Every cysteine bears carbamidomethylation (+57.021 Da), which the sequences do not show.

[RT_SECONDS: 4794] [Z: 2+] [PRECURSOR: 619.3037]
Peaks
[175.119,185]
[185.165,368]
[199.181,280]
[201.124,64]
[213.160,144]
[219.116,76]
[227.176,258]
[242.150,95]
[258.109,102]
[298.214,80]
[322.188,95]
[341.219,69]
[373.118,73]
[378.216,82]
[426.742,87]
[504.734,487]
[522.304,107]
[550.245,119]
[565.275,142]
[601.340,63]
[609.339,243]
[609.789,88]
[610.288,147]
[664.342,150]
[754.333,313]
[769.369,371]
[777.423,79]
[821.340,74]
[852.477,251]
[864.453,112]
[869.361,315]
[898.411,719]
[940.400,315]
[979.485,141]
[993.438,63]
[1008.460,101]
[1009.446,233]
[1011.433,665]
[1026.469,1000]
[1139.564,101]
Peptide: LLAADGFCGASR
Estimated confidence: 0.99
Theoretical neutral mass: 1236.5921 Da | Share of listed intensity explained: 32% | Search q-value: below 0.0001 | From protein: TLC domain-containing protein (CELE_K12H6.6, Q9N5G9) | Organism: Caenorhabditis elegans
Assignments:
- y1, 175.119
- a2, 199.181
- b2, 227.176
- internal AAD, 258.109
- b3, 298.214
- y5, 550.245
- y7, 754.333
- y8, 869.361
- y9, 940.400
- y10-H2O, 993.438
- y10, 1011.433

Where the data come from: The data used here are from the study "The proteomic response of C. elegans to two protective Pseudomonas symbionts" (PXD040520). Sample: Caenorhabditis elegans. About 1,500 worms per replicate were lysed with SDS/guanidinium buffer, sonicated with glass beads, reduced, alkylated and digested by SP3. Label-free DDA HCD nanoLC-MS/MS used a 2 h gradient on a 50 cm C18 column with an Orbitrap Fusion Lumos. Sample details: material: whole body; genotype: wild type; treatment: Escherichia coli OP50 (control); time: 12 h post L4 (young adult); medium: peptone-free medium plates. Proteins were subjected to digestion with trypsin. Instrument used: Orbitrap Fusion Lumos. Fragmentation used: HCD.